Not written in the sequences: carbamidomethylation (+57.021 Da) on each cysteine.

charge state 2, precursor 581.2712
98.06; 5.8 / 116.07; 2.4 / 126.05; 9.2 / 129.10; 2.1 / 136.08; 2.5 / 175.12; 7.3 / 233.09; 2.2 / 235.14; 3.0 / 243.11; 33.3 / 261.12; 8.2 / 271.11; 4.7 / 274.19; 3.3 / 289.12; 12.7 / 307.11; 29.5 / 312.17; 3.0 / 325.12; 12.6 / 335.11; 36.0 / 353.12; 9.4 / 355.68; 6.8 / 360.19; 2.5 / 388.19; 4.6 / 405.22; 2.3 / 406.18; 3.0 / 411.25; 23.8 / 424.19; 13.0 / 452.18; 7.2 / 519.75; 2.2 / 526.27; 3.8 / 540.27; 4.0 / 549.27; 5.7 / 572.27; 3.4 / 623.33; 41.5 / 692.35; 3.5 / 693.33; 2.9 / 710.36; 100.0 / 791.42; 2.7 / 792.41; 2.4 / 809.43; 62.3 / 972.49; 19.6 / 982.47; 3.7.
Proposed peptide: [Acetyl]-M[Oxidation]YVSPDHVR
Confidence: 90%
Modifications: acetylation on the N-terminus and oxidation on M1; Calculated monoisotopic mass: 1160.5284 Da; Share of listed intensity explained: 77%; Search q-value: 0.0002; Protein: ATP-dependent zinc metalloprotease FtsH (ftsH, A0A2G9IGA4); Location: 77-85; Protein's organism: Prevotella intermedia; Neutral mass: 1160.528 Da
Labelled peaks:
immonium Y	136.08
y(1)	175.12
y(2)	274.19
b(2)-CH4SO	289.12
y(5)++	312.17
a(2)	325.12
b(2)-H2O	335.11
b(2)	353.12
y(6)++	355.68
b(3)-CH4SO	388.19
y(7)++	405.22
y(3)	411.25
a(3)	424.19
b(3)	452.18
y(4)	526.27
precursor-CH4SO++	549.27
precursor-H2O++	572.27
y(5)	623.33
y(6)-H2O	692.35
y(6)-NH3	693.33
y(6)	710.36
y(7)-H2O	791.42
y(7)	809.43
y(8)	972.49

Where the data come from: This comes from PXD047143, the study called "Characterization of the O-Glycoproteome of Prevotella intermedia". Species of origin: Prevotella intermedia ATCC 25611 = DSM 20706. Recorded for this sample: strain: ATCC 25611. Enzyme: trypsin. Spectra from Orbitrap Fusion Lumos.